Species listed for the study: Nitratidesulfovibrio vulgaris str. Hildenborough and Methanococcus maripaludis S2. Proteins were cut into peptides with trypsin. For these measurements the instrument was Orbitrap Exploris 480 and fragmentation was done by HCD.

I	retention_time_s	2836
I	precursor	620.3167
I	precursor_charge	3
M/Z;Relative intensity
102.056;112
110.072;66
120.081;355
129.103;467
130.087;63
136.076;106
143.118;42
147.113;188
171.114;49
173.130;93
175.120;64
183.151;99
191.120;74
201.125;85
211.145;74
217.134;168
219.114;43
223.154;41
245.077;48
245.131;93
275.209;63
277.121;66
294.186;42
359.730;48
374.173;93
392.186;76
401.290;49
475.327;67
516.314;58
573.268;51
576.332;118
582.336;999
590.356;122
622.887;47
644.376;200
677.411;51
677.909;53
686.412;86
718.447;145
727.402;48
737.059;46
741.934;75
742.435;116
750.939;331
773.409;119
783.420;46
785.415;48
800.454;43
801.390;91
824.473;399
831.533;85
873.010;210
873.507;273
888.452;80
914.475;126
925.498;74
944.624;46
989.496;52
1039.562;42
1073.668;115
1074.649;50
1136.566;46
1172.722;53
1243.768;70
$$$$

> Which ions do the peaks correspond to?
y1+ +R = 175.120, y3+ +II = 401.290, y4+ +D = 516.314, y6+ +GA = 644.376, y8+ +DE = 888.452, y9+ +T = 989.496, y10+ +F = 1136.566, b2+ +AF = 219.114, a2+ = 191.120, imm E = 102.056, imm F = 120.081, imm Y = 136.076

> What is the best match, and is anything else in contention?
AFIDYLFTDEGADIIR - 0.99

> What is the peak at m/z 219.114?
The ion b2+ accounts for m/z 219.114: the first 2 residues (AF), charge 1+.

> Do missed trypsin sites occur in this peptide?
It has none.